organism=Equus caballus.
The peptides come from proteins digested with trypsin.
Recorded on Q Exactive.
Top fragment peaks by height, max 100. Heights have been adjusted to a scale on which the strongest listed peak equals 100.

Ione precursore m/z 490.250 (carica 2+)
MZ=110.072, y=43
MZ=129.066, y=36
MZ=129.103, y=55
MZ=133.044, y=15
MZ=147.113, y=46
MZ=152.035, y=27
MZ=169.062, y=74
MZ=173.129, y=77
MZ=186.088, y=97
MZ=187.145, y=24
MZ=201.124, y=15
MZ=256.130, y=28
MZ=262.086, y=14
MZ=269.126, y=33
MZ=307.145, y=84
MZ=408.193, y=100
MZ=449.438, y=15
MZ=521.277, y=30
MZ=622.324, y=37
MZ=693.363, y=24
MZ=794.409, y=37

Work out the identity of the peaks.
147.11 -> y1; 307.15 -> y2; 408.19 -> y3; 521.28 -> y4; 622.32 -> y5; 693.36 -> y6; 794.41 -> y7; 186.09 -> b2; 129.10 -> y1-H2O; 169.06 -> b2-NH3; 269.13 -> b3-H2O; 262.09 -> internal TC[Carbamidomethyl]; 133.04 -> immonium C(cam)

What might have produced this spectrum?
{"GQTATITC[Carbamidomethyl]K": "99%"}

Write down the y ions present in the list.
y1, y2, y3, y4, y5, y6 and y7.

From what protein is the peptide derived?
Ig-like domain-containing protein (A0A5F5PR67), residues 34 to 42; it is shared, with other genes numbering 2.

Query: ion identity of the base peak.
m/z 408.193 is assigned as y3, that is, the last 3 residues (TCK), charge 1+.